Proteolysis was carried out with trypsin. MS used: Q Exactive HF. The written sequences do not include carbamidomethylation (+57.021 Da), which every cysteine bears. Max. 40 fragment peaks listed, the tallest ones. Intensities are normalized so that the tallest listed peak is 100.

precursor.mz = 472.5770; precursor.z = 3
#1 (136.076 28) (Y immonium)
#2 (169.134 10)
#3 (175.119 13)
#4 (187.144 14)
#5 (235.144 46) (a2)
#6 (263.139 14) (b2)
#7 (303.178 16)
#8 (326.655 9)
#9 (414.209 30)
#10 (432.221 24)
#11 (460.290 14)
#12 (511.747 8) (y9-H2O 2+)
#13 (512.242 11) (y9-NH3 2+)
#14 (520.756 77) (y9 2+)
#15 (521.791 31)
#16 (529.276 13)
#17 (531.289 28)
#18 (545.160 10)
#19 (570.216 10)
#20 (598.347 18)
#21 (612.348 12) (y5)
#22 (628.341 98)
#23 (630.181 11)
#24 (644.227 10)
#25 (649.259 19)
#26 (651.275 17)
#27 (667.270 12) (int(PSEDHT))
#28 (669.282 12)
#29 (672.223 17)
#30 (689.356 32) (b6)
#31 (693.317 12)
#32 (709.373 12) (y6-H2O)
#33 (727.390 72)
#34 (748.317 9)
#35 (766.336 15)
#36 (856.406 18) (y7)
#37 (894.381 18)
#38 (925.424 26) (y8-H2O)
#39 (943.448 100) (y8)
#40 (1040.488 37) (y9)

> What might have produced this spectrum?
1. YVLPSEDHTVQK | 0.99

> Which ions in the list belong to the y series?
y5, y7, y8 and y9.

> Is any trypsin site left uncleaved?
Zero.

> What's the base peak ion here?
m/z 943.448 is labelled y8, which refers to the last 8 residues (SEDHTVQK), charge 1+.